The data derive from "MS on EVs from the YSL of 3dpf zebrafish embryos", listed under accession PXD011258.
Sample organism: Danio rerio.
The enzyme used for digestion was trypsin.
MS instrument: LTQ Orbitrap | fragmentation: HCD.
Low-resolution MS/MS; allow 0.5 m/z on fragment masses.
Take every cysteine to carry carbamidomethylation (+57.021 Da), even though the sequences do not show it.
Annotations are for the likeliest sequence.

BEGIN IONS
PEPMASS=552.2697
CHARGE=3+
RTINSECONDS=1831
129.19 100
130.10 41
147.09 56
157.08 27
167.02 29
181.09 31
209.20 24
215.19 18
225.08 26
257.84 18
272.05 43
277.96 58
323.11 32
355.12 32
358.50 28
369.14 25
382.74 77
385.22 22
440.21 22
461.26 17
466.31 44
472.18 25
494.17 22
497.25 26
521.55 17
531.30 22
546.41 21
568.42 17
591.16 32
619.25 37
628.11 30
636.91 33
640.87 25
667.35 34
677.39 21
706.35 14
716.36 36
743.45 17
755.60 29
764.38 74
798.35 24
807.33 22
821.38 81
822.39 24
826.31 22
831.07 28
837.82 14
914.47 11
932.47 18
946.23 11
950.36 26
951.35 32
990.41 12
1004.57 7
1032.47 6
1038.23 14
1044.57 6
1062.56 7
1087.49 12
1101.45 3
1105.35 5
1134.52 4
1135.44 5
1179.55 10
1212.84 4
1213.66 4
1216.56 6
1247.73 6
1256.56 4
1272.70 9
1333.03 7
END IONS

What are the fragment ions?
ion	m/z
y1 +K	147.09
y4 +GHV	440.21
y5 +Q	568.42
b2 +RD	272.05
b3 +I	385.22
b4 +S	472.18
b5 +F	619.25
b6 +S	706.35
b8 +ED	950.36
b9 +H	1087.49
b11^2 +QG	636.91
a1 or y1-H2O	129.19
precursor-H2O^3	546.41

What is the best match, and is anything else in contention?
RDISFSEDHQGHVK (0.99)

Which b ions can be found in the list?
b2, b3, b4, b5, b6, b8, b9 and b11.